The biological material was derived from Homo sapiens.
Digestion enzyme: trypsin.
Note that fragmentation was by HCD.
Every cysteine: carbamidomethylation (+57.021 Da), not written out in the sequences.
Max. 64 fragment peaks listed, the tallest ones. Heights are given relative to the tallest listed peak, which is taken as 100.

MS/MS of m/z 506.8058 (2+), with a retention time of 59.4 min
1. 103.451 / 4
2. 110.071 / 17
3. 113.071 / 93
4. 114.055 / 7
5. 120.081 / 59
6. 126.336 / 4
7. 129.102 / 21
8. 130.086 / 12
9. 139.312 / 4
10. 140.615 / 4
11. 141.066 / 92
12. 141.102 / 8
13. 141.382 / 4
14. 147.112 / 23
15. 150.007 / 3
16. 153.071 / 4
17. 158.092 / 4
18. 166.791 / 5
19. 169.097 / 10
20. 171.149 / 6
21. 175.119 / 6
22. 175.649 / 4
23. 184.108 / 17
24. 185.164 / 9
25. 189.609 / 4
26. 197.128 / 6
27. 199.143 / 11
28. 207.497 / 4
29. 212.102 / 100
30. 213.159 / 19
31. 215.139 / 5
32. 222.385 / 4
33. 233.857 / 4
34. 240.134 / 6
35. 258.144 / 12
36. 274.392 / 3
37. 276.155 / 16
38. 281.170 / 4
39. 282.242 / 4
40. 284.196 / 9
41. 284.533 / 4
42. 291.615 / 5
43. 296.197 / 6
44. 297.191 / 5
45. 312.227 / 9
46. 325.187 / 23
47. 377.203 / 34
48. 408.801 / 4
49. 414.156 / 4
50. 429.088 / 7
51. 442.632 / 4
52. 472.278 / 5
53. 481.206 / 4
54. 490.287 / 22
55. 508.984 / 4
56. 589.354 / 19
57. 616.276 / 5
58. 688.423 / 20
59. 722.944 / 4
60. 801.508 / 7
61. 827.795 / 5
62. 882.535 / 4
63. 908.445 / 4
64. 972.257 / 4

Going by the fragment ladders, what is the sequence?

For the precursor at m/z 506.8058 in charge state 2+, the neutral mass is 1011.597 Da.

y ions in order from the C-terminus, measured from water plus a proton (19.018):
y1 147.112: +128.094 = K
y2 276.155: +129.043 = E
y3 377.203: +101.048 = T
y4 490.287: +113.084 = L/I
y5 589.354: +99.067 = V
y6 688.423: +99.069 = V
y7 801.508: +113.085 = L/I
End of the y ladder to MH+: 211.10 = a gap that could be N + P

Start at 1.007 (a proton) and follow the b series from the N-terminus:
b1 141.066: +140.059 = P with the terminal +43.01
b2 212.102: +71.036 = A
b3 325.187: +113.085 = L/I

The match is the peptide [+43.0058]-PALVVLTEK. Its calculated mass is 1011.596 Da. Telling L from I takes more than these masses.

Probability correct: 99%
Annotation:
113.07: a1
129.10: y1-H2O
130.09: y1-NH3
141.07: b1
147.11: y1
171.15: int(VV-CO)
184.11: a2
185.16: int(LV-CO)
197.13: int(LT-H2O)
199.14: int(VV)
212.10: b2
213.16: int(LV)
215.14: int(LT)
258.14: y2-H2O
276.16: y2
284.20: int(ALV)
297.19: a3
312.23: int(LVV)
325.19: b3
377.20: y3
472.28: y4-H2O
490.29: y4
589.35: y5
688.42: y6
801.51: y7